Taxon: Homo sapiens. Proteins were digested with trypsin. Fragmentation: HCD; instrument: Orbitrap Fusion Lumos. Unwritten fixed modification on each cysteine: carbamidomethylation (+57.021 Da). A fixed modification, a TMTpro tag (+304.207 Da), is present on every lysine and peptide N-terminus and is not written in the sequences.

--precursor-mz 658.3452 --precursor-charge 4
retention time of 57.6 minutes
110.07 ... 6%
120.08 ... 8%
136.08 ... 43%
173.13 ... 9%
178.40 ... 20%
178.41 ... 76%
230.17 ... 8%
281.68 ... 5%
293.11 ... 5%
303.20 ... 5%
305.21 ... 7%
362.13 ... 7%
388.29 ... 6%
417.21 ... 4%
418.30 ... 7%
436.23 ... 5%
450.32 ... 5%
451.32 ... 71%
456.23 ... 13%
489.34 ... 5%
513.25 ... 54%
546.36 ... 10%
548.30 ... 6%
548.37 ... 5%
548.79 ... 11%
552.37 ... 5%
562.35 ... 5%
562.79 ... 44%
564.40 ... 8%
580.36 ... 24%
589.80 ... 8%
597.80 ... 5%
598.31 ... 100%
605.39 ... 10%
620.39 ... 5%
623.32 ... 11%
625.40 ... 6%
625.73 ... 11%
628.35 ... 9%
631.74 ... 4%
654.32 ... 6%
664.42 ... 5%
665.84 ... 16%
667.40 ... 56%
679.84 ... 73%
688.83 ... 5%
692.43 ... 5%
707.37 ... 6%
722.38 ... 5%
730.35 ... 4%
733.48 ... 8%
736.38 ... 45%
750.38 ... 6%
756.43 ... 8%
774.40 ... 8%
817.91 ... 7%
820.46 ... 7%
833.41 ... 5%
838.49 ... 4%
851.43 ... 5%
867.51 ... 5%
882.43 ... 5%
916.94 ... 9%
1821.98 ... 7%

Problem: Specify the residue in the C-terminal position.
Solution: K (lysine).

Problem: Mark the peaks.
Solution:
y1+ 451.32
y2+ 580.36
y3+ 667.40
y5+ 867.51
b2+ 548.30
b4+ 774.40
b5++ 456.23
b6++ 513.25
b7++ 562.79
b8++ 598.31
b9++ 679.84
b10++ 736.38
b11++ 817.91
b12++ 882.43
y2-H2O+ 562.35
y2-H2O++ 281.68
b8-NH3++ 589.80
b13-H2O++ 916.94
int. YE 293.11
imm. H 110.07
imm. Y 136.08
cleaved tag 305.21

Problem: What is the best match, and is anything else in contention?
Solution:
#1 NEPEHNVAYLYESLSEK: 99%